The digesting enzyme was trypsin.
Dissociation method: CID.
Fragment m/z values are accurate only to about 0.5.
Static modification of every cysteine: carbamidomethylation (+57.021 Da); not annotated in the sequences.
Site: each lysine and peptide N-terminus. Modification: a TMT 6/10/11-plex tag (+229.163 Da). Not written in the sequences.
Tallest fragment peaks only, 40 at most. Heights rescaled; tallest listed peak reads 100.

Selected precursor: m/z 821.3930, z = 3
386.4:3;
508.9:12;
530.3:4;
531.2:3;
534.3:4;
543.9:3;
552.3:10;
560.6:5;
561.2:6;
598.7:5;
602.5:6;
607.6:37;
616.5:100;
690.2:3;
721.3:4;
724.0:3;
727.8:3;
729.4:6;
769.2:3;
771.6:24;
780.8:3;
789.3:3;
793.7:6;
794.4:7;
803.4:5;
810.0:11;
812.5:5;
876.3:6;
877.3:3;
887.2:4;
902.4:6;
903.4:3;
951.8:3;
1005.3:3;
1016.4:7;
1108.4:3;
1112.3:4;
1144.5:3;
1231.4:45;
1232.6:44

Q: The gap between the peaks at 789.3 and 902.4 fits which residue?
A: The residue matching the gap of 113.1 is leucine or isoleucine (L/I), residue mass 113.1.

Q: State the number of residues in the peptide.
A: 20 amino acid residues.

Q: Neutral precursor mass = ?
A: 2461.157 Da, the result of (m/z minus 1.00728) times 3.

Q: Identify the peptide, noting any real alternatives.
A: HTYGTINSQPEEGEEESGLR (99%)

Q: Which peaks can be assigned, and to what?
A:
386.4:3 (unknown);
508.9:12 (b7(2+));
530.3:4 (unknown);
531.2:3 (unknown);
534.3:4 (unknown);
543.9:3 (unknown);
552.3:10 (b8(2+));
560.6:5 (unknown);
561.2:6 (y5);
598.7:5 (unknown);
602.5:6 (unknown);
607.6:37 (unknown);
616.5:100 (y11(2+) or b9(2+));
690.2:3 (y6);
721.3:4 (unknown);
724.0:3 (y13(2+));
727.8:3 (unknown);
729.4:6 (b11(2+));
769.2:3 (unknown);
771.6:24 (y14-H2O(2+));
780.8:3 (y14(2+));
789.3:3 (b5);
793.7:6 (b12(2+));
794.4:7 (unknown);
803.4:5 (unknown);
810.0:11 (unknown);
812.5:5 (unknown);
876.3:6 (y8);
877.3:3 (y8 isotope);
887.2:4 (unknown);
902.4:6 (b6);
903.4:3 (b6 isotope);
951.8:3 (unknown);
1005.3:3 (y9);
1016.4:7 (unknown);
1108.4:3 (unknown);
1112.3:4 (unknown);
1144.5:3 (b19(2+));
1231.4:45 (y11);
1232.6:44 (unknown)

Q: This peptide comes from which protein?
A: Osmosensitive cation channel TMEM63C (Tmem63c, Q8CBX0), residues 761 to 780.